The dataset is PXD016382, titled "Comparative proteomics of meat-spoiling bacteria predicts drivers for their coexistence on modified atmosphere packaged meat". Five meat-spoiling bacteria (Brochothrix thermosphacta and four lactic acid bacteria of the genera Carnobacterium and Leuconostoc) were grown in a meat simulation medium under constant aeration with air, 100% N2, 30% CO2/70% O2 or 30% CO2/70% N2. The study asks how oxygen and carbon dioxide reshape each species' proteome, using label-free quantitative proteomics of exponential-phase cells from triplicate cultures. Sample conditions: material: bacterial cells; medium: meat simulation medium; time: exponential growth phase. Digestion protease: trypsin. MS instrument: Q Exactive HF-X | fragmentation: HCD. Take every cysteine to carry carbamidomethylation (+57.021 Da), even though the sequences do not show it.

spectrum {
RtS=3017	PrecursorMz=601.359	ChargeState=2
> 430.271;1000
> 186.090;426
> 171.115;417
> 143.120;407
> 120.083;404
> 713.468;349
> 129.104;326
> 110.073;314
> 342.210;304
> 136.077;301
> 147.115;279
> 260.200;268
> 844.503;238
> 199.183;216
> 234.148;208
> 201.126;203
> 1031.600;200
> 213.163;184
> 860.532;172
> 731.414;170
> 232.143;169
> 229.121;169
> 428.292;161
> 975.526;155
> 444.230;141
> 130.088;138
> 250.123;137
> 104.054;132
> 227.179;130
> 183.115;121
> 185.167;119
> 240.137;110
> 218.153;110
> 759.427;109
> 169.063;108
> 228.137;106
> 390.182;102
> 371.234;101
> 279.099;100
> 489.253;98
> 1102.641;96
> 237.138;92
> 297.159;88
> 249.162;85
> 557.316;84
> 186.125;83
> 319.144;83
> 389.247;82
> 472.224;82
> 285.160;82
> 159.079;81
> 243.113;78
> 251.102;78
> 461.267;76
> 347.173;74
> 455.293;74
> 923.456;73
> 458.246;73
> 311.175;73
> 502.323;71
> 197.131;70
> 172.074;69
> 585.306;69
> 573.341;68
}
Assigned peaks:
y1 +K	147.115
y2 +S	234.148
y4 +PV	430.271
y7 +IGI	713.468
y8 +F	860.532
y10 +GN	1031.600
y11 +A	1102.641
b2 +VA	171.115
b3 +G	228.137
b5 +NF	489.253
y1-H2O	129.104
y1-NH3	130.088
b5-NH3	472.224
b6-NH3	585.306
a2	143.120
int AGN	243.113
int GNF	319.144
int AGNF	390.182
immonium F	120.083
Leading candidate: VAGNFIGIPVSK (99%)
Modifications: none; Chemical formula: C56H92N14O15; Species: Carnobacterium maltaromaticum; Measured neutral mass: 1200.703 Da